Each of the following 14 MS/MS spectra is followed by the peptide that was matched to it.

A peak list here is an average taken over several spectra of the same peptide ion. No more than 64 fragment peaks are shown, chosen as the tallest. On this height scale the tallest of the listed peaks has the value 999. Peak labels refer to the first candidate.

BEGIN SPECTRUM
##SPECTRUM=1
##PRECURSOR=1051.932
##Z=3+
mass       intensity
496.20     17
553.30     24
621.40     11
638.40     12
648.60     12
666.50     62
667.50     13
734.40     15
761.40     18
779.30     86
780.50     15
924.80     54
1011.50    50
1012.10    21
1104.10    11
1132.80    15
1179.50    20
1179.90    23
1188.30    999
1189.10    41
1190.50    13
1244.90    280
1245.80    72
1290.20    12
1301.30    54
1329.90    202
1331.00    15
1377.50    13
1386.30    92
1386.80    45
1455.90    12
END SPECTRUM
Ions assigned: 1011.50 y18++, 1188.30 y22++, 1244.90 y23++, 1301.30 y24++, 1329.90 y25++, 1386.30 y26++, 924.80 y26+++, 553.30 b6+, 666.50 b7+, 779.30 b8+, 667.50 b7+ 13C
Shortlist:
  VIGIIGILPANAPGAYQNTPTIVHWTVIPK [90%]

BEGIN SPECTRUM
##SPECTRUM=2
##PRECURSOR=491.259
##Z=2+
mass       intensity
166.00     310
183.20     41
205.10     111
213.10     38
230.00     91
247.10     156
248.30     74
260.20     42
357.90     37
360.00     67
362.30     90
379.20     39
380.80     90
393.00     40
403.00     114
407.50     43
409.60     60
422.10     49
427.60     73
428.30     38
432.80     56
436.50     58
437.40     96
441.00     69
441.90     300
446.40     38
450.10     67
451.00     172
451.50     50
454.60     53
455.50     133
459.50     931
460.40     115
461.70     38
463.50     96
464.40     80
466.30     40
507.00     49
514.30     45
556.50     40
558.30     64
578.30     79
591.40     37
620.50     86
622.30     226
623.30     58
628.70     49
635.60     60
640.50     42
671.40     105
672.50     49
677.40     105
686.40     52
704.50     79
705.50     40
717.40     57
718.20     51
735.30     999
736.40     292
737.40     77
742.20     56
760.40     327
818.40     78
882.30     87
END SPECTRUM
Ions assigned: 362.30 y3+, 622.30 y5+, 735.30 y6+, 882.30 y7+, 441.90 y7++, 247.10 b2+, 620.50 b5+, 818.40 b7-NH3+, 623.30 y5+ 13C, 736.40 y6+ 13C
Shortlist:
  VM[Oxidation]LM[Oxidation]LNTK [99%]

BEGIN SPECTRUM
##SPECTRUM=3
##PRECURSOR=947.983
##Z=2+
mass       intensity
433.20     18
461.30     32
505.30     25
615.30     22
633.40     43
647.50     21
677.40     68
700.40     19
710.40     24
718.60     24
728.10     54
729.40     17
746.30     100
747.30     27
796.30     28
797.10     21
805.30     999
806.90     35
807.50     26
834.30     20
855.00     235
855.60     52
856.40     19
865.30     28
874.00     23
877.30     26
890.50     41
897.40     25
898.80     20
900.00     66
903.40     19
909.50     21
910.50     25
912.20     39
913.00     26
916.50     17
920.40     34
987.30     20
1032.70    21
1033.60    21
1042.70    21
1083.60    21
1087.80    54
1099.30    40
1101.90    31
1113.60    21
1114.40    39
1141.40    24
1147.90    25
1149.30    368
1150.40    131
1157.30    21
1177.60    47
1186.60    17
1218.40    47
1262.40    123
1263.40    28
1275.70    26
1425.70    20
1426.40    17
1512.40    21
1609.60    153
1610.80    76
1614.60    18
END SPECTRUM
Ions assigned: 1149.30 y10+, 1262.40 y11+, 1609.60 y14+, 805.30 y14++, 855.00 y15++, 746.30 b7+, 1218.40 b11+, 1275.70 b12+, 615.30 b6-H2O+, 728.10 b7-H2O+, 747.30 b7+ 13C, 1150.40 y10+ 13C, 1263.40 y11+ 13C
Shortlist:
  SVVPSYLPVYIGDGWDK [99%]

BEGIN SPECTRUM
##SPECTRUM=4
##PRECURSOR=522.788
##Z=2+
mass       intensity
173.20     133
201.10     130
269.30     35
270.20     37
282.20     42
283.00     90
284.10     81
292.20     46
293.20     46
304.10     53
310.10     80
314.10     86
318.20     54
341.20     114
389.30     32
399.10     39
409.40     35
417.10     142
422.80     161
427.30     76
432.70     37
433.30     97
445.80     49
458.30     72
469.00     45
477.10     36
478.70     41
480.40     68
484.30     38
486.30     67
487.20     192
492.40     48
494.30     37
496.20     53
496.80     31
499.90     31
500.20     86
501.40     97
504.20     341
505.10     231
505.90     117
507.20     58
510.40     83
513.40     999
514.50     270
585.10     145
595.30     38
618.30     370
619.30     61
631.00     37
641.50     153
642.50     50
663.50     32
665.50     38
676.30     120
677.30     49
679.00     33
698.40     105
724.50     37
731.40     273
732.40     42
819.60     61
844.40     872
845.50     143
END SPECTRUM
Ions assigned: 304.10 y2+, 433.30 y3+, 504.20 y4+, 618.30 y5+, 310.10 y5++, 731.40 y6+, 844.40 y7+, 422.80 y7++, 201.10 b2+, 314.10 b3+, 427.30 b4+, 486.30 y4-H2O+, 487.20 y4-NH3+, 595.30 b6-NH3+, 173.20 a2+, 513.40 precursor-H2O++, 619.30 y5+ 13C, 732.40 y6+ 13C, 845.50 y7+ 13C
Shortlist:
  TVLLNAEER [99%]

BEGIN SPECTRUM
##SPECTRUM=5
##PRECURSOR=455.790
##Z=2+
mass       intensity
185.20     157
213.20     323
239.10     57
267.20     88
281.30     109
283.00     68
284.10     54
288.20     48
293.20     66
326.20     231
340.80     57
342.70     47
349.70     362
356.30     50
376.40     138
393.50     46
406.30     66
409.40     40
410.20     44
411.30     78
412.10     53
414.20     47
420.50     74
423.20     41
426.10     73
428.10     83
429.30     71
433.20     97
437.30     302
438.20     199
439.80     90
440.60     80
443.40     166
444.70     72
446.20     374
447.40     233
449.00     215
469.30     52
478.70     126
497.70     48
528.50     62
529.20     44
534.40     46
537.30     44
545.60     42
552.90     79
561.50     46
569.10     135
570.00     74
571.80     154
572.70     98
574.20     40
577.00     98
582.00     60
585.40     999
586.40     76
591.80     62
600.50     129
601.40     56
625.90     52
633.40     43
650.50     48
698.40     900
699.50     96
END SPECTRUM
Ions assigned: 288.20 y2+, 585.40 y5+, 698.40 y6+, 349.70 y6++, 213.20 b2+, 326.20 b3+, 423.20 b4+, 534.40 b5-H2O+, 185.20 a2+, 586.40 y5+ 13C, 699.50 y6+ 13C
Shortlist:
  VILPEALR [98%]

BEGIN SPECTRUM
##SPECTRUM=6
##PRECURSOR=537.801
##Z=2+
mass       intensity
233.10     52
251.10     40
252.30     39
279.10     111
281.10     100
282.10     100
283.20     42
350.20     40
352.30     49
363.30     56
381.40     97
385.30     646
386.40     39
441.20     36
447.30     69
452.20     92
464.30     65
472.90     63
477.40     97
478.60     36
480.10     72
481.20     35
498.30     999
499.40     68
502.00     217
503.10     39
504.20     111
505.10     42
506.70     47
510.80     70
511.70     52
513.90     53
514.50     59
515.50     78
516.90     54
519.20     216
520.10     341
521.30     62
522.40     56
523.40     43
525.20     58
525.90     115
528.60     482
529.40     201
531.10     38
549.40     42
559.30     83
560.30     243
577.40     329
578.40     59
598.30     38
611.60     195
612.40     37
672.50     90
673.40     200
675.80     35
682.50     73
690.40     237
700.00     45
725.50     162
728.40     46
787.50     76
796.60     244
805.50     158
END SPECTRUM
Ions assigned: 385.30 y3+, 498.30 y4+, 611.60 y5+, 725.50 y6+, 796.60 y7+, 279.10 b2+, 350.20 b3+, 464.30 b4+, 577.40 b5+, 690.40 b6+, 787.50 b7+, 559.30 b5-H2O+, 560.30 b5-NH3+, 673.40 b6-NH3+, 251.10 a2+, 528.60 precursor-H2O++, 386.40 y3+ 13C, 499.40 y4+ 13C, 578.40 b5+ 13C, 612.40 y5+ 13C
Shortlist:
  YDANILPIR [99%]

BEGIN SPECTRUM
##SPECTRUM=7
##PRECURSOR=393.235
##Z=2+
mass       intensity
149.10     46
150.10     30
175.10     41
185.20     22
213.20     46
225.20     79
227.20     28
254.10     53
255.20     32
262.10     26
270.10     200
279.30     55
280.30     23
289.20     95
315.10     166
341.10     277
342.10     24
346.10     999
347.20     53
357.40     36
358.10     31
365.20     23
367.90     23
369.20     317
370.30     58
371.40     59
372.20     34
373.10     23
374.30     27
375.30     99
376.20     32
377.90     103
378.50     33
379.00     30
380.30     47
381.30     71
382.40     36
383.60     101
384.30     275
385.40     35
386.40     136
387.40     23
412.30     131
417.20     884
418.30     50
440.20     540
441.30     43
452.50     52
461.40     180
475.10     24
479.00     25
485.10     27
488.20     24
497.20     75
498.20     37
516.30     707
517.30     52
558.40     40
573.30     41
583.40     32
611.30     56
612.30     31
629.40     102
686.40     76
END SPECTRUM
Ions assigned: 175.10 y1+, 289.20 y3+, 346.10 y4+, 417.20 y5+, 516.30 y6+, 629.40 y7+, 315.10 y7++, 686.40 y8+, 270.10 b3+, 369.20 b4+, 440.20 b5+, 497.20 b6+, 611.30 b8+, 384.30 precursor-H2O++, 370.30 b4+ 13C, 418.30 y5+ 13C, 441.30 b5+ 13C, 517.30 y6+ 13C
Shortlist:
  VGIVAGGGR [99%]

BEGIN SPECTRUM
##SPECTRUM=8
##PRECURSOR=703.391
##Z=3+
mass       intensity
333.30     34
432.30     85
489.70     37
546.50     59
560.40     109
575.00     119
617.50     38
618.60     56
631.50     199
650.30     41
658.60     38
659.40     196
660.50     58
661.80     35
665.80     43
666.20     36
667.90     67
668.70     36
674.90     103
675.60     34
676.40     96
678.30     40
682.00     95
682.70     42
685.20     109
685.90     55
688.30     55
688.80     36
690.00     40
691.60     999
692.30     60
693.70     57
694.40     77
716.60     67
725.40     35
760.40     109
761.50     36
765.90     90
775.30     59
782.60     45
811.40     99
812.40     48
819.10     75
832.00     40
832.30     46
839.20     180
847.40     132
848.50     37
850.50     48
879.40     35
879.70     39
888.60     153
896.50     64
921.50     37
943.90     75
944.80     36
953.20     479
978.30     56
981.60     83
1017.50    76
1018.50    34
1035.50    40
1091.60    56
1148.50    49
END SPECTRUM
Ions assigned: 432.30 y4+, 560.40 y5+, 659.40 y6+, 760.40 y7+, 1017.50 y10+, 1091.60 b10+, 546.50 b10++, 1148.50 b11+, 575.00 b11++, 631.50 b12++, 674.90 b13++, 725.40 b14++, 839.20 b16++, 888.60 b17++, 953.20 b18++, 981.60 b19++, 765.90 b15-H2O++, 660.50 y6+ 13C, 761.50 y7+ 13C, 1018.50 y10+ 13C
Shortlist:
  VEVSHIAELIGLSTVQVEGK [99%]

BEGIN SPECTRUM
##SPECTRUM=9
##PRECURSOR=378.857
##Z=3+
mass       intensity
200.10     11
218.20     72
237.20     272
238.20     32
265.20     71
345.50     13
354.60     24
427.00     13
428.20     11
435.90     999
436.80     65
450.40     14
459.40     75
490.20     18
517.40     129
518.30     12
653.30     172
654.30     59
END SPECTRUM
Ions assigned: 218.20 y2+, 354.60 y6++, 435.90 y7++, 517.40 y8++, 265.20 b2+, 459.40 b7++, 237.20 a2+
Shortlist:
  TYYFARDAK [99%]

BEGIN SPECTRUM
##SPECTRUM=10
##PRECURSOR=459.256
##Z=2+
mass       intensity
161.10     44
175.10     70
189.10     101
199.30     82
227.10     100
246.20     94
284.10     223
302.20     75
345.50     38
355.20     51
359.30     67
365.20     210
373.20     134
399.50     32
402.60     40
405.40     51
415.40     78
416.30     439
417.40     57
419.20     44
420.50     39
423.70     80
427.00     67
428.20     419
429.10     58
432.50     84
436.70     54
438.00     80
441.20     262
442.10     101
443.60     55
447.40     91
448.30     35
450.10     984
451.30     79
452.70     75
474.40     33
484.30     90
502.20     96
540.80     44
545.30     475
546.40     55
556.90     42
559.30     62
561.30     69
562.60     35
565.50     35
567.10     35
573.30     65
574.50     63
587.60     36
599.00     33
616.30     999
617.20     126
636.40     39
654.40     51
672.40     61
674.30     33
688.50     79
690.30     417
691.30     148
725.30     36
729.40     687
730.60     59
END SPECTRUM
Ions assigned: 175.10 y1+, 246.20 y2+, 359.30 y3+, 416.30 y4+, 545.30 y5+, 616.30 y6+, 729.40 y7+, 365.20 y7++, 189.10 b2+, 302.20 b3+, 373.20 b4+, 502.20 b5+, 559.30 b6+, 672.40 b7+, 284.10 b3-H2O+, 355.20 b4-H2O+, 484.30 b5-H2O+, 654.40 b7-H2O+, 725.30 b8-H2O+, 161.10 a2+, 450.10 precursor-H2O++, 417.40 y4+ 13C, 546.40 y5+ 13C, 617.20 y6+ 13C, 730.60 y7+ 13C
Shortlist:
  TSIAEGLAR [99%]

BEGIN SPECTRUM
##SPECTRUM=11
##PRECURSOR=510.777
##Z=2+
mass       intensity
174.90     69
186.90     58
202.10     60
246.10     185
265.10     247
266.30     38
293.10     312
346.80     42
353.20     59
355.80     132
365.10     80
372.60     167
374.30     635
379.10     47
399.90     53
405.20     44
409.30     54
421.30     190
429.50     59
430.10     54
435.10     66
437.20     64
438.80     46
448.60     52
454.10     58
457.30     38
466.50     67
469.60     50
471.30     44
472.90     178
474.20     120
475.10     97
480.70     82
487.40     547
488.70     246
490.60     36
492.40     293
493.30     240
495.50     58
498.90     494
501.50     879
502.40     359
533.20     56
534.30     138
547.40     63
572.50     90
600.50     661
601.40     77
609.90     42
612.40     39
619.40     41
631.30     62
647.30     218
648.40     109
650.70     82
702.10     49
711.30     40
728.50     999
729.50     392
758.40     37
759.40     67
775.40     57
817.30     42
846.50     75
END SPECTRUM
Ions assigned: 246.10 y2+, 374.30 y3+, 487.40 y4+, 600.50 y5+, 728.50 y6+, 365.10 y6++, 293.10 b2+, 421.30 b3+, 534.30 b4+, 647.30 b5+, 775.40 b6+, 846.50 b7+, 758.40 b6-NH3+, 265.10 a2+, 501.50 precursor-H2O++, 601.40 y5+ 13C, 648.40 b5+ 13C, 729.50 y6+ 13C
Shortlist:
  YEQLLQAR [99%]

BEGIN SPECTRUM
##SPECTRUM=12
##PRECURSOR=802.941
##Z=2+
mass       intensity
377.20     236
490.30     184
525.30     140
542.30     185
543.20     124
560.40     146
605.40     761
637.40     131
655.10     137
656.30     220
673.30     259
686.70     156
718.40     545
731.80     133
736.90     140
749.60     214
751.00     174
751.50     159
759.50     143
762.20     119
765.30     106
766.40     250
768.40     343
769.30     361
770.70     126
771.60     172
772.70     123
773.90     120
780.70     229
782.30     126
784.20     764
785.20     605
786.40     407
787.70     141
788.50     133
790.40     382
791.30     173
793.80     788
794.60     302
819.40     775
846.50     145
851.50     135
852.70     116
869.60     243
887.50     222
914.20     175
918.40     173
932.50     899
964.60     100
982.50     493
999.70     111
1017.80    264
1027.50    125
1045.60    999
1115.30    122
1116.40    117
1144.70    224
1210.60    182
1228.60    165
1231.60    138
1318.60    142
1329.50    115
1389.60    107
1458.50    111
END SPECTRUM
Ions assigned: 377.20 y3+, 490.30 y4+, 605.40 y5+, 718.40 y6+, 819.40 y7+, 932.50 y8+, 1045.60 y9+, 1144.70 y10+, 1231.60 y11+, 1318.60 y12+, 560.40 b6+, 673.30 b7+, 887.50 b9+, 1228.60 b12+, 542.30 b6-H2O+, 656.30 b7-NH3+, 768.40 b8-H2O+, 982.50 b10-H2O+, 1210.60 b12-H2O+, 793.80 precursor-H2O++
Shortlist:
  TNASSVLLTIDLTEK [99%]

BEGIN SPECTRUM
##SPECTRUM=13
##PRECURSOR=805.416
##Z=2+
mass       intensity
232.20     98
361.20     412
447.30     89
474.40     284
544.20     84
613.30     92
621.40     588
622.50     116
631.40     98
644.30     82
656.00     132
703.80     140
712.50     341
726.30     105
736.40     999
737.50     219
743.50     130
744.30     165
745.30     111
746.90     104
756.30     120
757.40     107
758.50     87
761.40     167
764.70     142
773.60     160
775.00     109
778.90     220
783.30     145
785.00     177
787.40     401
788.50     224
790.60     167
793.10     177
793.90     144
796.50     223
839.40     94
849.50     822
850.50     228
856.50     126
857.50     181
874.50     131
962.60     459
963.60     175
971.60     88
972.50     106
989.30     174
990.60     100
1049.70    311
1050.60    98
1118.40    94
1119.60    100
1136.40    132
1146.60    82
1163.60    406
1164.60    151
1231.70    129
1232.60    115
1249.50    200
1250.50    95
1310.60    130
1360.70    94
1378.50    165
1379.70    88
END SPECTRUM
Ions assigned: 232.20 y2+, 361.20 y3+, 474.40 y4+, 621.40 y5+, 736.40 y6+, 849.50 y7+, 962.60 y8+, 1049.70 y9+, 1163.60 y10+, 1310.60 y11+, 656.00 y11++, 712.50 y12++, 447.30 b4+, 761.40 b7+, 874.50 b8+, 1146.60 y10-NH3+, 544.20 b5-NH3+, 631.40 b6-NH3+, 743.50 b7-H2O+, 744.30 b7-NH3+, 856.50 b8-H2O+, 857.50 b8-NH3+, 971.60 b9-H2O+, 972.50 b9-NH3+, 1119.60 b10-NH3+, 1231.70 b11-H2O+, 1360.70 b12-H2O+, 796.50 precursor-H2O++, 622.50 y5+ 13C, 737.50 y6+ 13C, 850.50 y7+ 13C, 963.60 y8+ 13C, 1050.60 y9+ 13C, 1164.60 y10+ 13C
Shortlist:
  VSLM[Oxidation]NSLLDFIEGR [99%]

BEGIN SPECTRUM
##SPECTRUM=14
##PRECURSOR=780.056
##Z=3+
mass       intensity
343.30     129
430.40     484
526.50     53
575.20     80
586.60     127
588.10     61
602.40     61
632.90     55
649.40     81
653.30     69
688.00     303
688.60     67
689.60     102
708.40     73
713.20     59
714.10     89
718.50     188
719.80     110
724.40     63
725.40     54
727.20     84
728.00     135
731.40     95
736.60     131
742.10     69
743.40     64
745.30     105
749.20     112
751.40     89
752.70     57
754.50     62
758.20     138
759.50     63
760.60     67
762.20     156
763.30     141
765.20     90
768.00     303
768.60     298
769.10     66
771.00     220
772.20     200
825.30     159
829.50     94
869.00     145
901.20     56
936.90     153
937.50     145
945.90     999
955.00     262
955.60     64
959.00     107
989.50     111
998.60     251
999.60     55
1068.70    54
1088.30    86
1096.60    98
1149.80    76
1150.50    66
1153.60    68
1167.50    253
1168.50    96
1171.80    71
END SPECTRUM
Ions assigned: 343.30 y3+, 430.40 y4+, 602.40 y6+, 689.60 y7+, 760.60 y8+, 1171.80 y13+, 586.60 y13++, 751.40 y17++, 1068.70 b11+, 1167.50 b12+, 632.90 b13++, 754.50 b16++, 825.30 b18++, 955.00 b21++, 998.60 b22++, 1096.60 b24++, 945.90 b21-H2O++, 989.50 b22-H2O++, 1168.50 b12+ 13C
Shortlist:
  VSQNSSYASGSVPAATAASTASPVK [90%]

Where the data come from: Sample organism: Schizosaccharomyces pombe. The data were collected using CID fragmentation. Fragment tolerance: 0.5 m/z.